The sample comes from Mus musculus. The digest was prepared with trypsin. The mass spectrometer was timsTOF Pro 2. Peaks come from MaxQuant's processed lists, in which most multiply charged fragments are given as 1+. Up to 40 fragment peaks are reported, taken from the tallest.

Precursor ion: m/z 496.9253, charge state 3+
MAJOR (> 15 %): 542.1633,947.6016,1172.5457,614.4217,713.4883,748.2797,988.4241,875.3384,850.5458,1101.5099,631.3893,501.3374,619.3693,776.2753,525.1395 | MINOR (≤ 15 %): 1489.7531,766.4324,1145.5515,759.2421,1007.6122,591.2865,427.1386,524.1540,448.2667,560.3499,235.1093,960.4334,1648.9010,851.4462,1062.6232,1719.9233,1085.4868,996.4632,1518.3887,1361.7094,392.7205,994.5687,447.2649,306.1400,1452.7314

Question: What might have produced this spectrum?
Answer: C(cam)EHDPHVLLAVAK
Estimated confidence: 99%

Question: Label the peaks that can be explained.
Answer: 427.1386: b3, 501.3374: y5, 524.1540: b4-18, 542.1633: b4, 560.3499: int(PHVLL), 614.4217: y6, 631.3893: int(PHVLLA), 713.4883: y7, 748.2797: a6, 776.2753: b6, 850.5458: y8, 875.3384: b7, 947.6016: y9, 960.4334: a8, 988.4241: b8, 1062.6232: y10, 1101.5099: b9, 1172.5457: b10

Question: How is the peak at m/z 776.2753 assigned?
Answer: The ion observed at m/z 776.2753 is b6. It represents the first 6 residues (CEHDPH), charge 1+.

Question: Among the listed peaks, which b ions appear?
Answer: b3, b4, b6, b7, b8, b9 and b10.

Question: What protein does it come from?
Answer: Pre-mRNA-processing factor 6 (Prpf6, Q91YR7), residues 837 to 849.

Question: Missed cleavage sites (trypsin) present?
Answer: None present.